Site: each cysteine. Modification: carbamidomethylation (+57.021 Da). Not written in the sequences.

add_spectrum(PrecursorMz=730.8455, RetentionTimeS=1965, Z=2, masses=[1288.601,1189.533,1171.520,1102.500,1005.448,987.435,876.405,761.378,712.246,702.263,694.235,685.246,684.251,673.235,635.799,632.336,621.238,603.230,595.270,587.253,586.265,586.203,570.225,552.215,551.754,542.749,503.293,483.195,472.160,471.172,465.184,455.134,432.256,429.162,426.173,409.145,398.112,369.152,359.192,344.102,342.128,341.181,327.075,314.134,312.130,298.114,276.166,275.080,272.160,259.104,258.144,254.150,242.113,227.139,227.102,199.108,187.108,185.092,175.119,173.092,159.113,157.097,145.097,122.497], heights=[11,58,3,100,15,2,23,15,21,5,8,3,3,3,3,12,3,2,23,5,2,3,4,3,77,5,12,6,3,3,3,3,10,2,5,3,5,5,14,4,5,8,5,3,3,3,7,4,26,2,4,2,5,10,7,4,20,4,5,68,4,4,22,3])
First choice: TAVSPEDEEAGVTR - firm, 99%
PTMs: none; Theoretical neutral mass: 1459.6791 Da; Matched intensity: 81%; Bonds covered: 11 of 13; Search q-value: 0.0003; Stretches of unproven order: T1-A2, G11-V12
Annotation:
145.097 → a2
157.097 → internal GV
159.113 → internal VS-28
173.092 → b2
175.119 → y1
185.092 → internal SP
187.108 → internal VS
199.108 → internal PE-28
227.102 → internal PE
254.150 → b3-18
258.144 → internal AVS
272.160 → b3
276.166 → y2
314.134 → internal SPE
341.181 → b4-18
342.128 → internal PED
359.192 → b4
429.162 → internal SPED
432.256 → y4
471.172 → internal PEDE
503.293 → y5
542.749 → y10-18^2
551.754 → y10^2
586.265 → y11-18^2
595.270 → y11^2
632.336 → y6
635.799 → y12-18^2
761.378 → y7
876.405 → y8
987.435 → y9-18
1005.448 → y9
1102.500 → y10
1171.520 → y11-18
1189.533 → y11
1288.601 → y12

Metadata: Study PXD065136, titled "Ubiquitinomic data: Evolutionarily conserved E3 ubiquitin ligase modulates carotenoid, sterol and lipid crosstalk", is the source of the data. Species: Phaffia rhodozyma. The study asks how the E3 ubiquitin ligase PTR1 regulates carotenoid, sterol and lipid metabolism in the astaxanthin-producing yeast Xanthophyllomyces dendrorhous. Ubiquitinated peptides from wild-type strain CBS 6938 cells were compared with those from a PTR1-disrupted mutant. Conditions of this sample: strain: CBS 6938; material: cells; time: 12 h culture; extract: K-ε-GG ubiquitin remnant peptide enrichment. Proteolysis: trypsin. Measured on Q Exactive HF-X (HCD).